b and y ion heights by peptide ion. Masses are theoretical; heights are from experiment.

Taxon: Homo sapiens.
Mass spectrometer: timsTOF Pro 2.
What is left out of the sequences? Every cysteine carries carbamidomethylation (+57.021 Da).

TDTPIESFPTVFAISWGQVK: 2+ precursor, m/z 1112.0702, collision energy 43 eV
528.266 8 b5
657.309 100 b6
704.373 51 y6
891.409 41 b8
1332.731 27 y12

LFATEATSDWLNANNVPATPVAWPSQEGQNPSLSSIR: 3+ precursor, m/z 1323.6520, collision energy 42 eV
562.287 54 b5
658.334 51 y12²⁺
734.372 24 b7
750.376 60 y14²⁺
759.436 44 y7
873.479 41 y8
878.934 100 y16²⁺
936.431 16 b9
976.995 59 y18²⁺
1058.559 36 y10
1111.564 57 y21²⁺
1161.098 57 y22²⁺
1275.141 16 y24²⁺
1310.659 56 y25²⁺
1349.637 7 b12
1402.692 8 y13
1420.674 37 b13
1424.223 43 y27²⁺
1499.745 7 y14
1648.760 15 b15

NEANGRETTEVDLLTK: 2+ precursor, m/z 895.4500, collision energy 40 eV
361.245 92 y3
474.329 51 y4
589.356 37 y5
642.295 100 b6
688.424 36 y6
771.338 79 b7
872.386 95 b8
1102.476 33 b10
1201.544 26 b11
1316.571 86 b12
1429.655 77 b13
1542.740 32 b14

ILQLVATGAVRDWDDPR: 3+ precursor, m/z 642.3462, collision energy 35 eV
272.172 100 y2
355.234 63 b3
729.360 48 y13²⁺
739.471 40 b7
849.932 32 y15²⁺
1186.560 29 y10

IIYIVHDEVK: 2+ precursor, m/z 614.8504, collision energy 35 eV
246.181 51 y2
390.239 34 b3
490.251 100 y4
602.391 30 b5
627.310 73 y5
726.378 11 y6
839.462 22 y7
983.520 29 b8
1002.525 29 y8
1082.588 11 b9
1115.609 15 y9

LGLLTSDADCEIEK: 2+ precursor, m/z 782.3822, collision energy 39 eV
276.155 32 y2
284.197 100 b3
389.239 55 y3
397.281 37 b4
498.329 27 b5
518.282 55 y4
585.361 25 b6
678.313 58 y5
793.340 15 y6
864.377 43 y7
886.452 39 b9
979.404 25 y8
1066.436 10 y9
1167.483 47 y10
1280.568 31 y11
1288.609 22 b12
1393.651 6 y12
1450.673 4 y13

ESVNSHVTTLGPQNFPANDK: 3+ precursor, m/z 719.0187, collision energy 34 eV
515.751 70 y9²⁺
544.262 55 y10²⁺
544.273 93 y5
691.341 67 y6
753.353 49 b7
805.384 55 y7
806.392 59 b15²⁺
933.442 100 y8
955.448 42 b9
969.987 93 y18²⁺
1030.495 24 y9
1068.532 67 b10
1087.517 42 y10
1125.553 10 b11
1200.601 72 y11

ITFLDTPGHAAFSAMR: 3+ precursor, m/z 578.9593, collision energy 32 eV
445.719 19 y8²⁺
464.229 30 y4
522.756 67 y10²⁺
573.280 53 y11²⁺
611.297 42 y5
630.793 50 y12²⁺
682.334 52 y6
687.335 100 y13²⁺
753.371 33 y7
811.393 42 y15²⁺
890.430 21 y8
947.452 22 y9
1044.504 52 y10
1145.552 7 y11
1260.579 29 y12

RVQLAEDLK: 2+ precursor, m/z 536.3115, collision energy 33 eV
260.197 50 y2
375.224 14 y3
384.235 22 b3
497.319 22 b4
504.266 13 y4
568.357 20 b5
575.304 26 y5
688.388 18 y6
697.399 16 b6
812.426 100 b7
925.510 15 b8

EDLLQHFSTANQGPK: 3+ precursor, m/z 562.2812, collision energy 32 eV
245.077 48 b2
301.187 61 y3
429.246 93 y4
543.289 68 y5
543.770 80 y10²⁺
599.304 95 b5
614.326 65 y6
664.341 53 y12²⁺
715.373 46 y7
720.883 77 y13²⁺
721.339 50 b13²⁺
778.397 62 y14²⁺
802.405 100 y8
949.474 80 y9
1071.510 42 b9
1086.533 41 y10
1214.591 36 y11

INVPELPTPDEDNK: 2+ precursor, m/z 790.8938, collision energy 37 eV
228.134 65 b2
261.156 76 y2
327.203 54 b3
553.298 50 b5
620.252 22 y5
666.382 73 b6
717.305 64 y6
763.435 19 b7
818.353 42 y7
915.405 57 y8
1028.490 34 y9
1157.532 23 y10
1254.585 100 y11

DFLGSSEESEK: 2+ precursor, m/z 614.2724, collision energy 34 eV
263.103 100 b2
492.230 41 y4
708.305 16 y6
795.337 46 y7
852.358 43 y8
965.442 51 y9

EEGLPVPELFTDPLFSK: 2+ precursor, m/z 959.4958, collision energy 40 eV
316.114 86 b3
381.213 9 y3
429.198 66 b4
494.297 82 y4
526.251 87 b5
591.350 50 y5
625.319 87 b6
706.377 39 y6
807.425 49 y7
851.415 22 b8
954.493 51 y8
964.499 10 b9
1067.577 19 y9
1111.567 50 b10
1293.672 100 y11
1327.642 64 b12
1392.741 63 y12
1489.794 44 y13

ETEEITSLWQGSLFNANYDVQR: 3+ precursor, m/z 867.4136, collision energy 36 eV
259.140 46 y4²⁺
402.246 38 y3
489.183 17 b4
517.273 100 y4
602.267 74 b5
620.309 79 y10²⁺
680.336 62 y5
692.336 75 y12²⁺
703.314 74 b6
790.346 50 b7
794.379 44 y6
849.405 37 y14²⁺
865.416 40 y7
903.431 51 b8
905.947 43 y15²⁺
979.459 75 y8
1089.510 28 b9
1126.528 45 y9
1239.612 23 y10
1274.590 56 b11